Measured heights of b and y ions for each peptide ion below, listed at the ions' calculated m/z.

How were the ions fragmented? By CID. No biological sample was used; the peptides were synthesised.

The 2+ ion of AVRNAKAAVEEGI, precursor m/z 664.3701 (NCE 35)
189.123 | 2 y2
318.166 | 6 y3
320.698 | 1 b6^2
327.214 | 7 b3
356.217 | 3 b7^2
391.735 | 5 b8^2
441.257 | 12 b4
441.269 | 12 b9^2
444.245 | 1 y9^2
447.209 | 23 y4
501.267 | 2 y10^2
505.791 | 19 b10^2
512.294 | 30 b5
546.277 | 9 y5
570.312 | 53 b11^2
579.317 | 5 y11^2
598.823 | 24 b12^2
617.314 | 7 y6
640.389 | 57 b6
688.351 | 5 y7
711.426 | 34 b7
782.463 | 43 b8
816.446 | 7 y8
881.532 | 100 b9
887.483 | 3 y9
1001.526 | 5 y10
1010.574 | 32 b10
1139.617 | 2 b11
1157.627 | 1 y11
1196.638 | 1 b12

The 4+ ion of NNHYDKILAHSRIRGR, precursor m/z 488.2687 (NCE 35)
167.780 | 1 y4^3
175.119 | 1 y1
229.093 | 4 b2
232.140 | 1 y2
251.166 | 1 y4^2
265.111 | 1 b4^2
294.511 | 2 y7^3
295.812 | 1 b7^3
318.190 | 3 y8^3
329.217 | 1 y5^2
355.884 | 11 y9^3
357.186 | 1 b9^3
366.152 | 3 b3
372.733 | 4 y6^2
386.672 | 2 b6^2
393.579 | 35 y10^3
402.872 | 1 b10^3
436.277 | 45 y11^3
441.262 | 13 y7^2
443.214 | 9 b7^2
474.620 | 5 y12^3
476.781 | 37 y8^2
483.916 | 1 b12^3
499.756 | 2 b8^2
501.326 | 1 y4
521.611 | 2 b13^3
528.974 | 57 y13^3
529.215 | 57 b4
533.323 | 48 y9^2
535.275 | 2 b9^2
573.645 | 1 b14^3
574.661 | 100 y14^3
589.865 | 19 y10^2
592.652 | 4 b15^3
612.675 | 6 y15^3
644.242 | 11 b5
647.320 | 1 b11^2
653.913 | 3 y11^2
657.427 | 1 y5
711.426 | 6 y12^2
725.371 | 1 b12^2
744.459 | 1 y6
772.337 | 5 b6
792.958 | 5 y13^2
881.518 | 1 y7
885.421 | 1 b7
998.505 | 1 b8
1065.639 | 1 y9
1069.542 | 1 b9

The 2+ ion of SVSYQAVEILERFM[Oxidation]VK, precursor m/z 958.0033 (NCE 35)
274.140 | 1 b3
393.217 | 10 y3
437.203 | 9 b4
526.302 | 10 y8^2
540.285 | 21 y4
565.262 | 9 b5
636.299 | 15 b6
640.358 | 8 y10^2
675.876 | 24 y11^2
688.364 | 11 b12^2
696.386 | 59 y5
735.367 | 16 b7
761.899 | 27 b13^2
821.437 | 42 y13^2
825.429 | 53 y6
835.416 | 20 b14^2
864.410 | 27 b8
864.953 | 80 y14^2
884.951 | 26 b15^2
914.487 | 70 y15^2
938.513 | 93 y7
977.494 | 8 b9
1051.597 | 75 y8
1090.578 | 16 b10
1180.639 | 100 y9
1219.620 | 17 b11
1279.708 | 69 y10
1350.745 | 59 y11
1375.722 | 53 b12
1478.804 | 25 y12
1522.790 | 30 b13
1641.867 | 2 y13
1669.825 | 29 b14
1728.899 | 3 y14
1768.894 | 26 b15

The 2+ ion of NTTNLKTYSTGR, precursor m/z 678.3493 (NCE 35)
216.098 | 9 b2
232.140 | 2 y2
317.146 | 2 b3
333.188 | 6 y3
387.211 | 1 b7^2
406.717 | 1 y7^2
420.220 | 27 y4
431.188 | 9 b4
463.259 | 3 y8^2
468.743 | 1 b8^2
512.259 | 3 b9^2
520.280 | 14 y9^2
544.273 | 38 b5
562.783 | 2 b10^2
570.804 | 82 y10^2
583.283 | 43 y5
591.293 | 2 b11^2
621.328 | 37 y11^2
672.367 | 1 b6
684.331 | 100 y6
773.415 | 12 b7
812.426 | 99 y7
925.510 | 36 y8
936.479 | 8 b8
1023.511 | 9 b9
1039.553 | 39 y9
1124.558 | 4 b10
1140.601 | 23 y10
1181.580 | 1 b11
1241.648 | 1 y11

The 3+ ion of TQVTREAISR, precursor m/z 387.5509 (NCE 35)
175.119 | 1 y1
188.121 | 1 y3^2
230.114 | 31 b2
262.151 | 2 y2
288.161 | 1 y5^2
293.669 | 2 b5^2
329.182 | 7 b3
358.190 | 3 b6^2
366.212 | 3 y6^2
375.235 | 7 y3
416.735 | 18 y7^2
430.230 | 1 b4
446.272 | 2 y4
466.270 | 100 y8^2
493.767 | 1 b9^2
530.299 | 10 y9^2
575.315 | 1 y5
586.331 | 1 b5
715.373 | 1 b6
786.410 | 1 b7

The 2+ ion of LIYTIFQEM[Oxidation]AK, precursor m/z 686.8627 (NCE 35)
218.150 | 1 y2
227.175 | 7 b2
365.185 | 6 y3
385.181 | 1 y6^2
390.239 | 5 b3
441.723 | 2 y7^2
491.286 | 12 b4
492.247 | 1 y8^2
494.228 | 15 y4
573.779 | 44 y9^2
604.370 | 22 b5
622.286 | 19 y5
630.321 | 1 y10^2
751.439 | 10 b6
769.355 | 100 y6
879.497 | 8 b7
882.439 | 21 y7
983.487 | 25 y8
1008.540 | 5 b8
1146.550 | 41 y9
1155.575 | 4 b9
1226.613 | 6 b10
1259.634 | 1 y10

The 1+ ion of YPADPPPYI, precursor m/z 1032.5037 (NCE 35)
295.165 | 1 y2
332.160 | 1 b3
392.218 | 8 y3
447.187 | 1 b4
489.271 | 30 y4
544.240 | 1 b5
586.324 | 100 y5
641.293 | 3 b6
701.350 | 4 y6
738.346 | 1 b7
772.388 | 1 y7
869.440 | 1 y8
901.409 | 7 b8

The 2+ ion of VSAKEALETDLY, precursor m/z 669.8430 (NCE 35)
258.145 | 1 b3
295.165 | 12 y2
350.205 | 1 b7^2
386.240 | 2 b4
410.192 | 5 y3
414.727 | 3 b8^2
465.251 | 4 b9^2
511.240 | 19 y4
515.282 | 7 b5
522.764 | 100 b10^2
541.274 | 1 y9^2
576.793 | 2 y10^2
579.306 | 87 b11^2
586.320 | 19 b6
620.309 | 2 y11^2
640.282 | 20 y5
699.404 | 39 b7
753.367 | 11 y6
824.404 | 2 y7
828.446 | 42 b8
929.494 | 19 b9
953.446 | 3 y8
1044.521 | 50 b10
1081.541 | 2 y9
1152.578 | 4 y10
1157.605 | 18 b11
1239.610 | 1 y11

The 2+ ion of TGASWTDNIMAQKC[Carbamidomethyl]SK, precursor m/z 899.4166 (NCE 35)
317.146 | 1 b4
394.175 | 25 y3
483.249 | 2 y8^2
503.225 | 4 b5
522.270 | 28 y4
540.270 | 5 y9^2
597.784 | 4 y10^2
604.273 | 4 b6
648.308 | 8 y11^2
650.329 | 24 y5
719.299 | 21 b7
721.366 | 61 y6
741.347 | 36 y12^2
784.863 | 43 y13^2
820.382 | 26 y14^2
833.342 | 6 b8
848.893 | 11 y15^2
852.407 | 96 y7
946.427 | 26 b9
965.491 | 20 y8
1077.467 | 10 b10
1079.534 | 100 y9
1148.504 | 10 b11
1194.561 | 54 y10
1276.563 | 15 b12
1295.608 | 75 y11
1404.658 | 8 b13
1481.688 | 14 y12
1564.688 | 6 b14
1568.720 | 4 y13
1639.757 | 1 y14
1651.720 | 5 b15

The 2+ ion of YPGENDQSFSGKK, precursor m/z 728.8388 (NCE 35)
261.123 | 2 b2
275.208 | 1 y2
318.145 | 1 b3
327.184 | 1 y6^2
332.229 | 2 y3
391.214 | 1 y7^2
419.261 | 9 y4
447.187 | 6 b4
505.749 | 3 y9^2
561.230 | 4 b5
566.330 | 4 y5
570.270 | 2 y10^2
598.781 | 38 y11^2
647.307 | 100 y12^2
653.362 | 10 y6
655.786 | 3 b12^2
676.257 | 24 b6
781.420 | 24 y7
804.316 | 3 b7
891.348 | 2 b8
896.447 | 8 y8
1010.490 | 20 y9
1038.416 | 3 b9
1125.448 | 3 b10
1139.533 | 4 y10
1182.470 | 3 b11
1196.554 | 21 y11
1293.607 | 2 y12
1310.565 | 10 b12

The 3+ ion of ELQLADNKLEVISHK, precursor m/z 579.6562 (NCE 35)
186.106 | 1 y3^2
243.134 | 6 b2
284.172 | 2 y2
292.182 | 4 y5^2
356.703 | 5 y6^2
371.193 | 19 b3
371.204 | 19 y3
413.245 | 3 y7^2
456.743 | 3 b8^2
477.293 | 4 y8^2
484.277 | 22 b4
484.288 | 22 y4
513.285 | 3 b9^2
534.314 | 14 y9^2
555.314 | 5 b5
583.356 | 16 y5
591.828 | 31 y10^2
627.340 | 66 b11^2
627.346 | 66 y11^2
670.341 | 3 b6
683.882 | 100 b12^2
683.888 | 100 y12^2
712.399 | 21 y6
727.398 | 1 b13^2
747.917 | 66 y13^2
784.384 | 3 b7
795.928 | 11 b14^2
804.459 | 5 y14^2
825.483 | 7 y7
912.479 | 3 b8
953.578 | 1 y8
1025.563 | 1 b9
1067.621 | 1 y9
1154.605 | 1 b10
1182.648 | 1 y10
1253.674 | 1 b11
1253.685 | 1 y11
1453.790 | 1 b13

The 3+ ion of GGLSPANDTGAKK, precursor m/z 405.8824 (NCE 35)
115.050 | 1 b2
138.108 | 1 y2^2
147.113 | 1 y1
202.137 | 1 y4^2
228.134 | 7 b3
252.661 | 3 y5^2
275.208 | 1 y2
310.174 | 2 y6^2
315.166 | 12 b4
346.245 | 1 y3
367.196 | 1 y7^2
403.266 | 1 y4
412.219 | 1 b5
451.241 | 71 y9^2
483.256 | 1 b6
494.757 | 100 y10^2
504.314 | 1 y5
535.267 | 1 b12^2
551.299 | 29 y11^2
579.809 | 1 y12^2
597.299 | 1 b7
619.341 | 1 y6
712.326 | 1 b8
733.384 | 1 y7
804.421 | 1 y8
813.374 | 1 b9
870.395 | 1 b10
901.474 | 1 y9

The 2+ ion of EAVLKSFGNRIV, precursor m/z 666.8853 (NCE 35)
201.087 | 5 b2
231.170 | 1 y2
300.155 | 16 b3
353.206 | 1 y6^2
387.271 | 2 y3
388.221 | 1 b7^2
413.239 | 6 b4
460.769 | 11 y8^2
501.314 | 4 y4
517.311 | 20 y9^2
541.334 | 3 b5
551.804 | 18 b10^2
558.336 | 20 y5
566.846 | 13 y10^2
602.364 | 22 y11^2
608.346 | 26 b11^2
628.366 | 6 b6
705.404 | 23 y6
775.435 | 7 b7
792.436 | 100 y7
832.456 | 2 b8
920.531 | 37 y8
946.499 | 1 b9
1033.615 | 14 y9
1102.600 | 1 b10
1132.684 | 1 y10
1203.721 | 5 y11
1215.684 | 1 b11